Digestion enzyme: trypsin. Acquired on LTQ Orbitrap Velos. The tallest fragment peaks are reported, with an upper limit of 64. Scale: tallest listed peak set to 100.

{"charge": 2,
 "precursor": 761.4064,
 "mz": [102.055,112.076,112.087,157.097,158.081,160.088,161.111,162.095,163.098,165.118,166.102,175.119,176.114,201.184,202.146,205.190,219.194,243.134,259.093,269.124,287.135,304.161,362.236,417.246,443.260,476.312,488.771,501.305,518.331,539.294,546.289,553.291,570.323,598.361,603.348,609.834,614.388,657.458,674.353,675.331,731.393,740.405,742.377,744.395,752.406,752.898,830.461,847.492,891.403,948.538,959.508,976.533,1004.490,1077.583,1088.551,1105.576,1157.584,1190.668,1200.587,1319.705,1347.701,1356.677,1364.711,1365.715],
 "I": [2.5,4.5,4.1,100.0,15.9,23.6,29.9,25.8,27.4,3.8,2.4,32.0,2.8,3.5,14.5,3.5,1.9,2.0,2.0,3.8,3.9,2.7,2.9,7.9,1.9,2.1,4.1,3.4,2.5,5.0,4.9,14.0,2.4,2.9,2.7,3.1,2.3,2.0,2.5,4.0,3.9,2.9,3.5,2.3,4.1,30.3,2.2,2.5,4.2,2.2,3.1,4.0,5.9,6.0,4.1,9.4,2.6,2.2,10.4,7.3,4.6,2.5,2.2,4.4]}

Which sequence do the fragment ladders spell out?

The precursor appears at m/z 761.4064 with charge 2+; its neutral mass is 1520.798 Da.

y-ion ladder, read starting at the C-terminus, from H2O plus a proton (19.018):
y1 175.119: +156.101 = R
y2 304.161: +129.042 = E
y3 417.246: +113.085 = L/I
y4 546.289: +129.043 = E
y5 675.331: +129.042 = E
y7 891.403: +216.072 = tentatively D + T, or E + S, order unknown
y8 1004.490: +113.087 = L/I
Between the last y ion and the whole peptide (MH+): 517.32 = tentatively G + R, or N + V, after taking off the terminal +304.21, order unknown

The b-ion series, read from the N-terminus, with a start of 1.007 (one proton):
b1 362.236: +361.229 = G with the terminal +304.21
b2 518.331: +156.095 = R
b? 847.492: +329.161 = an unread stretch
b? 976.533: +129.041 = E
b? 1105.576: +129.043 = E
b? 1347.701: +242.125 = tentatively E + L/I, order unknown
Taking water and the last b ion from MH+ leaves 156.09 = R

These steps get as far as (itraq8)-GRL<216.072>EELER, leaving the gaps open. L stands for leucine or isoleucine, which have the same mass.

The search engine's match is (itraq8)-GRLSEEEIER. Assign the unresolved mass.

The gap of 216.072 is SE, calculated 216.075.
The peptide's calculated mass is 1520.810 Da.

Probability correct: 0.99
Peak assignments: 102.055 E immonium; 112.087 R-NH3 immonium; 175.119 y1; 287.135 y2-NH3; 304.161 y2; 362.236 b1; 417.246 y3; 488.771 b6++; 501.305 b2-NH3; 518.331 b2; 546.289 y4; 553.291 b7++; 609.834 b8++; 614.388 b3-NH3; 674.353 b9++; 675.331 y5; 752.406 prec-H2O++; 752.898 prec-NH3++; 830.461 b5-NH3; 847.492 b5; 891.403 y7; 948.538 a6; 959.508 b6-NH3; 976.533 b6; 1004.490 y8; 1077.583 a7; 1088.551 b7-NH3; 1105.576 b7; 1319.705 a9; 1347.701 b9